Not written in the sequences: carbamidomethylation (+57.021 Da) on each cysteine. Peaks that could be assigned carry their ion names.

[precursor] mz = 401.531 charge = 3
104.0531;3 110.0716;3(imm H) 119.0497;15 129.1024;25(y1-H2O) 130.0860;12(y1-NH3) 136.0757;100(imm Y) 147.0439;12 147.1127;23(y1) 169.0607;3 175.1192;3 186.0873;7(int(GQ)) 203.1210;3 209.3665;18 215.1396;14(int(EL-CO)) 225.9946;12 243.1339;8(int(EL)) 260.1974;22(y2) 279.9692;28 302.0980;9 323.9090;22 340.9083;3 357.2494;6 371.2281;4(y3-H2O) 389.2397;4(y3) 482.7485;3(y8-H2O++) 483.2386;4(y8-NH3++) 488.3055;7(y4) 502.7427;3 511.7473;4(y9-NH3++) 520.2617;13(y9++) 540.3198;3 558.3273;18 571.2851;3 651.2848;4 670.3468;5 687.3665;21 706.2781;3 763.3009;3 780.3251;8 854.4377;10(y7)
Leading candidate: YGQDNHVELK
Certainty: secure, 99%
Mods: none | Molecular formula: C52H79N15O18 | Bonds covered: 6 of 9 | Protein: Cd(2+)-exporting ATPase (BSQ49_04245, A0A3Q8CK23) | Protein's organism: Liquorilactobacillus hordei | Observed mass: 1201.571 Da | Residues the ladder does not order: G2-Q3, D4-H6

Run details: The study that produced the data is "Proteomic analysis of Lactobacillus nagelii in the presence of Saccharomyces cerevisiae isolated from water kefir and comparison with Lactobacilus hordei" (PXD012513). Conditions of this sample: organism: Liquorilactobacillus hordei; strain: TMW 1.1822; material: whole culture cells; treatment: none (single culture); time: 10 hour; medium: water kefir medium. The peptides result from digestion with trypsin. Instrument used: Q Exactive HF. Fragmentation used: HCD.